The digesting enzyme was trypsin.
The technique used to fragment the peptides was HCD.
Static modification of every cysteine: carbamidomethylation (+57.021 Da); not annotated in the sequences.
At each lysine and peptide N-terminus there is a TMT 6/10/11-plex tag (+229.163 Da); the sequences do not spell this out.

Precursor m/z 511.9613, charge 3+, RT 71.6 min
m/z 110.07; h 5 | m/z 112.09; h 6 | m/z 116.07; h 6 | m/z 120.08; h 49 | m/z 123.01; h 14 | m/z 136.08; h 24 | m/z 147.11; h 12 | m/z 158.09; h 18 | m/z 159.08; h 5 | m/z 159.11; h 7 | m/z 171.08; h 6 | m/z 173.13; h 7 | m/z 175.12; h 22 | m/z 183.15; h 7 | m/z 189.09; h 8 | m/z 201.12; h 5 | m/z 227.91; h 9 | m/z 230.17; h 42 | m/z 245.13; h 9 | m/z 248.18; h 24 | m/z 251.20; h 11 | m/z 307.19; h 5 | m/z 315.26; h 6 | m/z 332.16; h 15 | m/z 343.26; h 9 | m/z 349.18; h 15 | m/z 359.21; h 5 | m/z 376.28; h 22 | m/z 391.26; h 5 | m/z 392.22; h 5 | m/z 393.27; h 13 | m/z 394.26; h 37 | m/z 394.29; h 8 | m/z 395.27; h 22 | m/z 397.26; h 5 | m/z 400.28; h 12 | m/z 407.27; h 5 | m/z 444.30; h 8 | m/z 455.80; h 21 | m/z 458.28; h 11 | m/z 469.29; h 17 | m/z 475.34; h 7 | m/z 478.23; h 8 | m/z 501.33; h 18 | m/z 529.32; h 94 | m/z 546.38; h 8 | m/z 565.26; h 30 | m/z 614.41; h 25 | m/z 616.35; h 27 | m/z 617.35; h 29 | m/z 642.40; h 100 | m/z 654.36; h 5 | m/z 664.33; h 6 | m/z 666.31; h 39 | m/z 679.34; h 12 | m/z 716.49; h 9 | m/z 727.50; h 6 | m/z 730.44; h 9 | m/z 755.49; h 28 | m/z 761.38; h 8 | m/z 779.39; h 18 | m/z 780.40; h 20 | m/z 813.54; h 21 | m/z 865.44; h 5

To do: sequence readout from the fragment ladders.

Precursor m/z 511.9613 at 3+ works out to 1532.862 Da neutral mass.

The y ladder begins at 19.018 (water plus a proton) and is read from the C-terminus:
y1 175.12: +156.10 = R
y3 349.18: +174.06 = a gap consistent with S + S
y4 478.23: +129.05 = E
y5 565.26: +87.03 = S
y6 666.31: +101.05 = T
y7 779.39: +113.08 = L/I
Gap between the last y ion and the whole peptide (MH+): 754.48 = a stretch of undetermined residues

b ions read from the N-terminal end; the starting point is a proton (1.007):
b1 343.26: +342.25 = L/I with the terminal +229.16
b2 400.28: +57.02 = G
b3 529.32: +129.04 = E
b4 642.40: +113.08 = L/I
b5 755.49: +113.09 = L/I

These steps get as far as LGELLLTSE[gap 174.06]R, leaving the gaps open. L is written for L/I.

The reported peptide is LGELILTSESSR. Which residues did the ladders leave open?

SS accounts for the 174.06 gap (calc. 174.064).
Whole peptide: calculated 1532.861 Da, measured 1532.862.

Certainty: 99%
Annotation: 642.40 = b4, 529.32 = b3, 230.17 = cleaved tag, 666.31 = y6, 565.26 = y5, 755.49 = b5, 614.41 = a4, 175.12 = y1, 779.39 = y7, 501.33 = a3, 158.09 = y1-NH3, 332.16 = y3-NH3, 349.18 = y3, 400.28 = b2, 343.26 = b1, 245.13 = y2-NH3, 478.23 = y4, 761.38 = y7-H2O, 189.09 = TS internal, 171.08 = TS-H2O internal, 112.09 = imm R-NH3, 315.26 = a1